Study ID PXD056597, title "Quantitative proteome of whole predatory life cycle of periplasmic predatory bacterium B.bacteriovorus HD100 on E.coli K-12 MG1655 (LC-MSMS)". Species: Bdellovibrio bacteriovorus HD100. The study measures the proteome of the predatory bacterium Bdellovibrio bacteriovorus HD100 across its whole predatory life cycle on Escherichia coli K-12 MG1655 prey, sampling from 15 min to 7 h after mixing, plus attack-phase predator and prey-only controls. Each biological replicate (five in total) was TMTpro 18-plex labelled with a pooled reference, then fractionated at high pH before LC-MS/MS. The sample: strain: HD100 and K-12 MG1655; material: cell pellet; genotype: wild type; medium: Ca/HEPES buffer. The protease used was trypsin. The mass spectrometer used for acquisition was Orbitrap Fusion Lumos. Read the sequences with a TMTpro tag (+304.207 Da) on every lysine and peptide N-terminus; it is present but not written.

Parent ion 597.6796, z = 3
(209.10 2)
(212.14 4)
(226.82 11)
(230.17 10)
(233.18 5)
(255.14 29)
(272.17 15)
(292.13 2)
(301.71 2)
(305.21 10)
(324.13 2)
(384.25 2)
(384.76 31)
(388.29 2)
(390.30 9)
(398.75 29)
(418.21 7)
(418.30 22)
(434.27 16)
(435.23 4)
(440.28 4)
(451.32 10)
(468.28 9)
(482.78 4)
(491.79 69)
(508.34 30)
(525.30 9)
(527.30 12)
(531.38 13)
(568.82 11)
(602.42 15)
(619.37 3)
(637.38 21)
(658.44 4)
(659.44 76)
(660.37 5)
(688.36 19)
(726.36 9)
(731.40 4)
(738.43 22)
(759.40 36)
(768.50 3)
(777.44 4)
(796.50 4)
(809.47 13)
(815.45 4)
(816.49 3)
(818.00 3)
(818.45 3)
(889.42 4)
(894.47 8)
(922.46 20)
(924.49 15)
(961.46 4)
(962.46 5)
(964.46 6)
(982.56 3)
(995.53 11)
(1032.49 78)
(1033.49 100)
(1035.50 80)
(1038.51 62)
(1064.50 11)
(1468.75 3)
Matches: {"IIAGHADATEGK": "secure"}
Elemental formula: C66[13C]14H133N17[15N]4O24 | Monoisotopic mass: 1790.0183 Da | Mass error: -0.8 ppm | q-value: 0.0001 | Measured neutral mass: 1790.017 Da
Peak assignments:
  659.44 b4
  491.79 b7++
  508.34 y2
  398.75 b5++
  418.30 b1
  738.43 y4
  637.38 y3
  434.27 b6++
  602.42 b3
  924.49 y6
  809.47 y5
  531.38 b2
  527.30 b8++
  568.82 b9-H2O++
  995.53 y7
  451.32 y1
  305.21 intact tag
  390.30 a1
  796.50 b5
  482.78 b7-H2O++
  768.50 a5
  619.37 y3-H2O
  982.56 b7
  324.13 internal HAD
Looks chimeric with: YGYAYPR (2+), giving y2 272.17, y3 435.23, b2 525.30, b3 688.36, y6 726.36, b4 759.40, b5 922.46